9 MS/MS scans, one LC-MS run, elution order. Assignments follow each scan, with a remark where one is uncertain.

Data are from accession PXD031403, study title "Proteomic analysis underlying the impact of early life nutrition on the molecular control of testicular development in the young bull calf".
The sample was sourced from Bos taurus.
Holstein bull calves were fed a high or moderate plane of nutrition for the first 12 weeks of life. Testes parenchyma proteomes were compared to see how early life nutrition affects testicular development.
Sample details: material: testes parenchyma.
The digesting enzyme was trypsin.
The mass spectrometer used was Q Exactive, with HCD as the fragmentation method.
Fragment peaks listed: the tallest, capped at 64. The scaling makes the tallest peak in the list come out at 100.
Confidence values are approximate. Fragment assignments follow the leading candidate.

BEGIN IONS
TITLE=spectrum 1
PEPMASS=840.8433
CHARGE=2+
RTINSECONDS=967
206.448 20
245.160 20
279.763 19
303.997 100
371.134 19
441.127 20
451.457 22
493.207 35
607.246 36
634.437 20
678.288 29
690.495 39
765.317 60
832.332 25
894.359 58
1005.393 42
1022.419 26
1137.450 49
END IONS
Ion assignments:
493.207: y4
607.246: y5
678.288: y6
765.317: y7
832.332: precursor-NH3 2+
894.359: y8
1005.393: y9-NH3
1022.419: y9
1137.450: y10
Likeliest peptide: ISDNNDQESANC(cam)DAK 0.99
Mods: carbamidomethylation on C12
Error: +1.6 ppm
Matched intensity: 56%
Observed mass: 1679.672 Da

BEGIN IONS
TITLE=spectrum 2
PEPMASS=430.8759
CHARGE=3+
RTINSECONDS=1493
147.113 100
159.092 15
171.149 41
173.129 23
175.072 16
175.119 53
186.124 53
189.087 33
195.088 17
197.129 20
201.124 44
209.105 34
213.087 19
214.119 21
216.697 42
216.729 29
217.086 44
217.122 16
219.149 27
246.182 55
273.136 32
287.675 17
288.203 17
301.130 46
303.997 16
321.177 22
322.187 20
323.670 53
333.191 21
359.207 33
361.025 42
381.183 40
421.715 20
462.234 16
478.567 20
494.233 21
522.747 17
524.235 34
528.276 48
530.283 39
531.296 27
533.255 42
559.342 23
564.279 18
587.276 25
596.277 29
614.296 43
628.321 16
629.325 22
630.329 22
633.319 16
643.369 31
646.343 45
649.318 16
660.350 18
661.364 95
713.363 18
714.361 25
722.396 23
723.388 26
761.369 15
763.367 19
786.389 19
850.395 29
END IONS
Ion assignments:
147.113: y1
219.149: a2
462.234: y9-CH4SO 2+
494.233: y9 2+
522.747: y10 2+
564.279: y11-CH4SO 2+
587.276: y11-H2O 2+
596.277: y11 2+
763.367: y7
850.395: y8
Likeliest peptide: VFGHSSGPM(ox)VEK 0.90
Mods: oxidation on M9
Error: -1.2 ppm
Matched intensity: 16%
Observed mass: 1289.606 Da

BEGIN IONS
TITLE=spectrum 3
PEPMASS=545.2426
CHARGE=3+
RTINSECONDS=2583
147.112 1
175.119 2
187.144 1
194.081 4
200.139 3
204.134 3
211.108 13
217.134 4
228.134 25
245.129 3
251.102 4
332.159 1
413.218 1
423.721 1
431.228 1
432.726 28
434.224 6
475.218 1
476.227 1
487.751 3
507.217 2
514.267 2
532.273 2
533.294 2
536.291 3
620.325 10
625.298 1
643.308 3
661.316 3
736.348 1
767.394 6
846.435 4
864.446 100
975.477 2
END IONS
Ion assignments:
175.119: y1
251.102: a2
475.218: y9-CH4SO 2+
476.227: y4
507.217: y9 2+
Likeliest peptide: DYQTLPDGHMPGM(ox)R 0.55
Observed mass: 1632.706 Da

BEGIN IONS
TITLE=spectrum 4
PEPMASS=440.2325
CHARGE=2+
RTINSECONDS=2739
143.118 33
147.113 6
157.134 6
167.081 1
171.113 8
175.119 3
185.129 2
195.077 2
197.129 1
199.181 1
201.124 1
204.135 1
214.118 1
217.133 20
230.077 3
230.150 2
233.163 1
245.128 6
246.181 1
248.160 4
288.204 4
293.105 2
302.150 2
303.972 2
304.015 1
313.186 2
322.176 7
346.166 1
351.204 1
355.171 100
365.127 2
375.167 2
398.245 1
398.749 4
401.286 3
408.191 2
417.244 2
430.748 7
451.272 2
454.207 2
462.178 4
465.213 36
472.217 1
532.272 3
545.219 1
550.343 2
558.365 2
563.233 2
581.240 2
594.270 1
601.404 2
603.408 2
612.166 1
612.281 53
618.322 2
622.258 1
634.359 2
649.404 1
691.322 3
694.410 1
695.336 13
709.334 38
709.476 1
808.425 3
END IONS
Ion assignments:
157.134: a2
175.119: y1
185.129: b2
288.204: y2
417.244: y3
532.272: y4
695.336: y5
808.425: y6
Likeliest peptide: ALYDEIR 0.65; alternatively AIYDIER 0.25
More than one peptide fits the precursor and some of the fragments.
Observed mass: 878.450 Da
Likely co-fragmented peptide: GLPFGC(cam)TK, charge 2, m/z 440.22; its peaks: y1 147.113, b2 171.113, y2 248.160, y3 408.191, y4 465.213, y5 612.281, y6 709.334

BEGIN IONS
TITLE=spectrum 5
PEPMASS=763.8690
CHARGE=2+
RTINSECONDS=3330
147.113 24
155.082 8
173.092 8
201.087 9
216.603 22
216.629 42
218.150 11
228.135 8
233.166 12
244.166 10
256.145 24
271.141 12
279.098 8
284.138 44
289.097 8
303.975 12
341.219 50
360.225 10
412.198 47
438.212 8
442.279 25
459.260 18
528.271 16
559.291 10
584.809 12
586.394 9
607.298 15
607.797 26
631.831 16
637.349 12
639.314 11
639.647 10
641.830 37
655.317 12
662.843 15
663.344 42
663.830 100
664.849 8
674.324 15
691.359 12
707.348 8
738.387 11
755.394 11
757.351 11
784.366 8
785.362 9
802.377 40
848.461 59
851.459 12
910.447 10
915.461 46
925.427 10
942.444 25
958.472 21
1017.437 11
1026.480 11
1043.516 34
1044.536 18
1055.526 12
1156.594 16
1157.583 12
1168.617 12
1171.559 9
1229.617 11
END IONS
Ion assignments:
147.113: y1
173.092: a2
201.087: b2
244.166: y2
341.219: y3
412.198: PWQ internal
559.291: y5
631.831: y11-CH4SO 2+
655.317: y11-NH3 2+
663.830: y11 2+
674.324: y6
707.348: b6-H2O
784.366: y7-H2O
802.377: y7
851.459: y8-CH4SO
915.461: y8
1043.516: y9
Likeliest peptide: EAPWQIQDM(ox)APPK 0.99
Mods: oxidation on M9
Error: -0.0 ppm
Matched intensity: 37%
Observed mass: 1525.723 Da

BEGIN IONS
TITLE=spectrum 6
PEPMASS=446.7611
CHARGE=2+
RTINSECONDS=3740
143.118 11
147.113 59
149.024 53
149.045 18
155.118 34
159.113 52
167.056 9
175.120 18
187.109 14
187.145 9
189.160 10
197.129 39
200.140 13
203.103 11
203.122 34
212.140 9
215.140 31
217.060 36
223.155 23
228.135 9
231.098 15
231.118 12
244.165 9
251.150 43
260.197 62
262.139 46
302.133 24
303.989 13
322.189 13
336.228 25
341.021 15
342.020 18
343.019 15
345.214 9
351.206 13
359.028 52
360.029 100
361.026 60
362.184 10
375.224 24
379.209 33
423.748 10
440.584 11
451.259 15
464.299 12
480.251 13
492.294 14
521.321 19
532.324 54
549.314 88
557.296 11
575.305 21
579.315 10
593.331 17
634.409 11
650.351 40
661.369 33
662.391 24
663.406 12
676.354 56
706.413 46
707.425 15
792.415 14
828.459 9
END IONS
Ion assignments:
147.113: y1
159.113: a2
187.109: b2
351.206: y3
480.251: y4
593.331: y5
706.413: y6
Likeliest peptide: SVILEGFK 0.90
Mods: none
Error: +1.2 ppm
Matched intensity: 13%
Observed mass: 891.508 Da

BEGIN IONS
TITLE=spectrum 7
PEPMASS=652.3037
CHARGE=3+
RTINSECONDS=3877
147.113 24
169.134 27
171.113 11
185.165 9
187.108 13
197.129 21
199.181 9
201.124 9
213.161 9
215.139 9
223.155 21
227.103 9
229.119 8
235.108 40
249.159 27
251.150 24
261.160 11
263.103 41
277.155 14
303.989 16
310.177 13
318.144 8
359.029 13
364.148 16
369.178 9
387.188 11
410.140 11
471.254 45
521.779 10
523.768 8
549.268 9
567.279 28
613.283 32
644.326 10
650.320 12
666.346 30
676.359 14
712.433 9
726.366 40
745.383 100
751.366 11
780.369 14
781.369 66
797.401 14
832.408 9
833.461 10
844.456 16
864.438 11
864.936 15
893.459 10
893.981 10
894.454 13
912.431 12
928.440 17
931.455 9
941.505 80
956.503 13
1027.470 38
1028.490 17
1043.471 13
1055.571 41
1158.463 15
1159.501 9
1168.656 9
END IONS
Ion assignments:
147.113: y1
310.177: y2
369.178: b3-H2O
387.188: b3
549.268: y4-H2O
567.279: y4
613.283: b5
666.346: y5
726.366: b6
780.369: b7-NH3
781.369: y6
797.401: b7
912.431: b8
928.440: y7
1027.470: b9
1043.471: y8
Likeliest peptide: KEEPELADDFDVEQYK 0.99
Mods: none
Error: +2.5 ppm
Matched intensity: 30%
Observed mass: 1953.889 Da

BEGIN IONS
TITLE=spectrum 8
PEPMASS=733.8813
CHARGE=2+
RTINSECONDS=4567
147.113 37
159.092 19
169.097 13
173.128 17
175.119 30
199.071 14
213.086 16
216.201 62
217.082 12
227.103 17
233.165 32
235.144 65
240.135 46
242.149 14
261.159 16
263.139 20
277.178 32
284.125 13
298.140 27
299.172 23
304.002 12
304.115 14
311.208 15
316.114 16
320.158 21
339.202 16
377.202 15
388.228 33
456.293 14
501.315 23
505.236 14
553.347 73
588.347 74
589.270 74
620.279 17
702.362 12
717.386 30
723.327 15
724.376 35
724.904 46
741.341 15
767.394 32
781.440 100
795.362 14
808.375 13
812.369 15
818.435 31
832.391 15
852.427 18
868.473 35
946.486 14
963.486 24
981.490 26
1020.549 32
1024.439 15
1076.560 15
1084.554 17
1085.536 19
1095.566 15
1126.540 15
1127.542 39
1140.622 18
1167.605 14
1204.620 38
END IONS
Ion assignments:
147.113: y1
235.144: a2
263.139: b2
320.158: b3
963.486: y8
1076.560: y9
1140.622: y11-CH4SO
1204.620: y11
Likeliest peptide: YVGALEDM(ox)LQALK 0.90
Mods: oxidation on M8
Error: -0.4 ppm
Matched intensity: 14%
Observed mass: 1465.748 Da
Likely co-fragmented peptide: ENSPEALAETASESPMPPLAR, charge 3, m/z 733.02; its peaks: y1 175.119, y4 456.293, y5 553.347, b7 741.341, y7 781.440, y8 868.473

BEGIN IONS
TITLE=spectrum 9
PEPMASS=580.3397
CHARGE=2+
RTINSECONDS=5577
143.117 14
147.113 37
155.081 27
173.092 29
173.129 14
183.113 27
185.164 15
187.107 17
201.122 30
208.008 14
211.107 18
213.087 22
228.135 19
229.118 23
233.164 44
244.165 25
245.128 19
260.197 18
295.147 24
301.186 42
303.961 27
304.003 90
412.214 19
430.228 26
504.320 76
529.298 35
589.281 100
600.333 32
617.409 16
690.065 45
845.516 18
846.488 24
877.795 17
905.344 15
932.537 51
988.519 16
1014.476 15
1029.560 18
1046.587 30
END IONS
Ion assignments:
147.113: y1
211.107: b2-NH3
228.135: b2
260.197: y2
504.320: y4
617.409: y5
845.516: y7
932.537: y8
1029.560: y9-NH3
1046.587: y9
Likeliest peptide: INSDLLPFIK 0.99
Mods: none
Error: -0.0 ppm
Matched intensity: 26%
Observed mass: 1158.665 Da